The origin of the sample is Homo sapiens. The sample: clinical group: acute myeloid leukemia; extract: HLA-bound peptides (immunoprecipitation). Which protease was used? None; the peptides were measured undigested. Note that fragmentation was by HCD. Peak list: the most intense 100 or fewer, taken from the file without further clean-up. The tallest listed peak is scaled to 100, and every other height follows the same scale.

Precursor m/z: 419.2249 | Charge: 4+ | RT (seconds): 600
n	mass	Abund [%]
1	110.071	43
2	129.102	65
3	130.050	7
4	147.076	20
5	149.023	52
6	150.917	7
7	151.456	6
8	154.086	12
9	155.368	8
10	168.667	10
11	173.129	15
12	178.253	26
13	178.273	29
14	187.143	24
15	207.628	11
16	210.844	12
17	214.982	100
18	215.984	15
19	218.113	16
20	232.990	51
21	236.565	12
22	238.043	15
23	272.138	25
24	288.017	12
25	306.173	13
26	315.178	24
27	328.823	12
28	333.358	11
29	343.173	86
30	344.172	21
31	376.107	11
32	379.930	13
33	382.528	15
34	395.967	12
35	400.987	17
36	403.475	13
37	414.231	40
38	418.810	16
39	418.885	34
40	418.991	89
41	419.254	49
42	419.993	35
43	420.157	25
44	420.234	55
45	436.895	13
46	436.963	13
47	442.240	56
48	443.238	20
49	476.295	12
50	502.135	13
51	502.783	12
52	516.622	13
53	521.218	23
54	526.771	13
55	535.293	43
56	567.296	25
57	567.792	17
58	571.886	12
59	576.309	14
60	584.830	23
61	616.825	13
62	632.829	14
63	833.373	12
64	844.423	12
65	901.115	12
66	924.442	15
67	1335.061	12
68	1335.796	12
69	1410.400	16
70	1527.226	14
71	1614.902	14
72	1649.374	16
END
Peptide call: RDAVVGRPSM(+15.99)DKKAQ
Confidence in the match: probable
PTMs: oxidation on M10
Formula: C68H120N24O23S
Share of listed intensity explained: 21%
Cleavages seen: 6 of 14
Protein match: Atlastin-3 (ATL3, Q6DD88)
Observed mass: 1672.870 Da
Residues whose order the peaks leave open: R1-D2, G6-K13
Annotated peaks: 130.050 y1-NH3, 147.076 y1, 218.113 y2, 272.138 b2, 315.178 a3, 343.173 b3, 442.240 b4, 535.293 y10-CH4SO^2, 567.296 y10^2, 567.792 y10^2 iso1, 584.830 y11-CH4SO^2, 616.825 y11^2